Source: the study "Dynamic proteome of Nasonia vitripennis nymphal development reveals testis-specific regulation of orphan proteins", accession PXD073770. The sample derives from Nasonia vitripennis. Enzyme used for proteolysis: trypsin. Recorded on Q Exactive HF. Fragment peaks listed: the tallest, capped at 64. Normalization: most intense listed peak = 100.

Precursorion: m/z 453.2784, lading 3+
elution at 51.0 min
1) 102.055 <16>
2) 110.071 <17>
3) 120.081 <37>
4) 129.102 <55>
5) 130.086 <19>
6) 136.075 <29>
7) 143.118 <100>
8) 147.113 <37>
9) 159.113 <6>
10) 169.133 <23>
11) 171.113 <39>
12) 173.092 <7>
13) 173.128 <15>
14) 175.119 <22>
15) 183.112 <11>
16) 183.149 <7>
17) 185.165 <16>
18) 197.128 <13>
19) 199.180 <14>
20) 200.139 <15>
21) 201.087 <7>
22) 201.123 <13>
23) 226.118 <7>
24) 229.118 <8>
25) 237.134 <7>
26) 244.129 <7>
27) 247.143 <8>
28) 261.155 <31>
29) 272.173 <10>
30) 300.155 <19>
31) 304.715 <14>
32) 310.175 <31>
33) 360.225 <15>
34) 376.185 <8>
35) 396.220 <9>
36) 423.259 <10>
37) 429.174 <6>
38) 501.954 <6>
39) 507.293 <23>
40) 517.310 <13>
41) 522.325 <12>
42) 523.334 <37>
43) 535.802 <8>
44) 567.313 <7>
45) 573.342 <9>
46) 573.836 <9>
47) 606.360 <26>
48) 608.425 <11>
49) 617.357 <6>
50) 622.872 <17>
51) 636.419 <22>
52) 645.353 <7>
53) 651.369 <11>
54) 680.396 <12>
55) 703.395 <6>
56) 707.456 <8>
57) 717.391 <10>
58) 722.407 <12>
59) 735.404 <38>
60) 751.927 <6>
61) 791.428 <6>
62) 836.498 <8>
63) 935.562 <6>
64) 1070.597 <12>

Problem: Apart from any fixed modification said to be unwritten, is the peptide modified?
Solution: No, none to report.

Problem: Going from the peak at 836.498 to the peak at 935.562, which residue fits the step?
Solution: For a gap of 99.064, the match is valine (V), with residue mass 99.068.

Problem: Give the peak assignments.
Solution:
102.055,Imm-E
129.102,y1-18
130.086,y1-17
136.075,Imm-Y
147.113,y1
185.165,a2
300.155,int(AEV)
310.175,y2
423.259,y3
522.325,y4
523.334,b5
567.313,int(PGIAEV)
573.342,y10(2+)
606.360,b11(2+)
608.425,a6
622.872,y11(2+)
636.419,b6
651.369,y5
707.456,b7
722.407,y6
836.498,b8
935.562,b9

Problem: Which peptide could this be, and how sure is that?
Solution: LVRPGIAEVIYK
Assignment confidence: secure

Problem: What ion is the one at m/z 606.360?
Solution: The peak at m/z 606.360 is b11(2+): the first 11 residues (LVRPGIAEVIY), charge 2+.

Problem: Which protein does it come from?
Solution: RRM domain-containing protein (A0A7M7LL93), residues 363 to 374.